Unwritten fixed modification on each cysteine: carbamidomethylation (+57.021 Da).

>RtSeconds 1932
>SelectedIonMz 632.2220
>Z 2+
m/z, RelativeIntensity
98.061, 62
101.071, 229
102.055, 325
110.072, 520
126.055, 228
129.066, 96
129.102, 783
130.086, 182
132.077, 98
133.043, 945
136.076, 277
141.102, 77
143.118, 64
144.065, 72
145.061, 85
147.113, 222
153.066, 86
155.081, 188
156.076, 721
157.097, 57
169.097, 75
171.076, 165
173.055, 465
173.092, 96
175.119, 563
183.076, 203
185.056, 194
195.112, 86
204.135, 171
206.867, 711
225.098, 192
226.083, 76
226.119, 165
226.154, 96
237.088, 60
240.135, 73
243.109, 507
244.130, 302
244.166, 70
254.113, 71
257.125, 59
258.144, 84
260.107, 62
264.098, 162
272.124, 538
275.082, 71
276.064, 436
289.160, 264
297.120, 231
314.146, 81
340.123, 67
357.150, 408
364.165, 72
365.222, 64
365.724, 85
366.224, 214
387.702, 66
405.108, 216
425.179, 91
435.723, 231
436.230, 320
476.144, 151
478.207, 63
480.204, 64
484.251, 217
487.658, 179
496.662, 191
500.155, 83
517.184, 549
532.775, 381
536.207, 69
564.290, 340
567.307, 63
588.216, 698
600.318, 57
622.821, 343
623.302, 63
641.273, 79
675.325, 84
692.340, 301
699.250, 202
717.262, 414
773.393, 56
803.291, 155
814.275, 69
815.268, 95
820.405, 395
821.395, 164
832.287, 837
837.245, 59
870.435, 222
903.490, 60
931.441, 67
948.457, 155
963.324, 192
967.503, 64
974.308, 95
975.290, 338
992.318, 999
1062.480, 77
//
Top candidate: DGVCDEACNSH, probability 99%
Formula: C46H70N16O22S2; Mass error: +0.2 ppm; Explained intensity: 46%; Protein match: Neurogenic locus notch homolog protein 2 (NOTCH2, Q04721); Species: Homo sapiens; Residues the ladder does not order: D1-G2
Interpreted peaks:
102.06,imm E
110.07,imm H
133.04,imm C(cam)
145.06,a2
156.08,y1
173.06,b2
225.10,y2-H2O
243.11,y2
244.13,a3
254.11,b3-H2O
272.12,b3
340.12,y3-NH3
357.15,y3
405.11,int. CDE
476.14,int. CDEA
487.66,y8-H2O++
496.66,y8++
500.16,y4-NH3
517.18,y4
588.22,y5
699.25,y6-H2O
717.26,y6
814.28,y7-H2O
815.27,y7-NH3
832.29,y7
974.31,y8-H2O
975.29,y8-NH3
992.32,y8

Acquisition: The sample comes from Homo sapiens. Experimental condition: strain: OVISE; material: cultured cells; genotype: ARID1A mutant with tet-inducible wild-type ARID1A; treatment: doxycycline (ARID1A induction); dose: 1 µg/ml; time: 96 h; medium: RPMI 1640 with 10% fetal calf serum. The fragments were produced by HCD.